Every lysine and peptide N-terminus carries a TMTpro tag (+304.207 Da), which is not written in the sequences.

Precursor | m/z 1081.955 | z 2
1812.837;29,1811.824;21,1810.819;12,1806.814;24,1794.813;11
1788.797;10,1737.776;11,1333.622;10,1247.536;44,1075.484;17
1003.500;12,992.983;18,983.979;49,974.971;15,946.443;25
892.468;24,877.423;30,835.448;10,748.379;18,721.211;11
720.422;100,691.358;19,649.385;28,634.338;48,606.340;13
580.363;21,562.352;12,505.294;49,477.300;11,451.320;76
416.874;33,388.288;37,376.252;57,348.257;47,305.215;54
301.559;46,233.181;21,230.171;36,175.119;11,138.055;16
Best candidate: AEEGGES[Phospho]EGDAS[Phospho]EK
Match probability: 0.99
Competing matches: none in contention
Chemical formula: C69[13C]14H135N17[15N]4O41P2
Theoretical neutral mass: 2161.8951 Da
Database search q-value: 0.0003
From protein: 17S U2 SnRNP complex component HTATSF1 (Htatsf1, Q8BGC0)
Species: Mus musculus
Measured neutral mass: 2161.895 Da
Stretches of unproven order: S7-S12
Assigned peaks: 305.215 is cleaved tag | 348.257 is a(1)+ | 376.252 is b(1)+ | 451.320 is y(1)+ | 477.300 is a(2)+ | 505.294 is b(2)+ | 562.352 is y(2)-H2O+ | 580.363 is y(2)+ | 606.340 is a(3)+ | 634.338 is b(3)+ | 649.385 is y(3)-H3PO4+ | 691.358 is b(4)+ | 720.422 is y(4)-H3PO4+ | 748.379 is b(5)+ | 835.448 is y(5)-H3PO4+ | 877.423 is b(6)+ | 892.468 is y(6)-H3PO4+ | 946.443 is b(7)-H3PO4+ | 1075.484 is b(8)-H3PO4+ | 1247.536 is b(10)-H3PO4+

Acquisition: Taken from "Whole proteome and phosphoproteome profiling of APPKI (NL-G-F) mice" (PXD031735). Biological source: Mus musculus. The sample: material: brain. Cleaved with trypsin. The instrument in this experiment was Q Exactive HF; ions were fragmented by HCD.